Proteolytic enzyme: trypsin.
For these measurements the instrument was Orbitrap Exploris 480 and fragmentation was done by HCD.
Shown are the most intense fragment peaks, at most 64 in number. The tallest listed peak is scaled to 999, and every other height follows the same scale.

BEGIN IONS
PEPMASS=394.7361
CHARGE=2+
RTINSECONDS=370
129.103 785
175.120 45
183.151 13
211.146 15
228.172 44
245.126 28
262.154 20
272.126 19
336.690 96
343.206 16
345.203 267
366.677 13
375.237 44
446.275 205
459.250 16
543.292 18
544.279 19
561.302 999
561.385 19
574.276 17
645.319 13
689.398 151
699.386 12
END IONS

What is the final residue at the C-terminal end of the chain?
Arginine (R)

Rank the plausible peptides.
1) VKDALSR 0.99

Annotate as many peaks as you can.
175.120 y1 | 211.146 b2-NH3 | 228.172 b2 | 245.126 y2-NH3 | 262.154 y2 | 336.690 y6-NH3++ | 345.203 y6++ | 375.237 y3 | 446.275 y4 | 543.292 y5-H2O | 544.279 y5-NH3 | 561.302 y5 | 689.398 y6

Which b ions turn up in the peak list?
b2.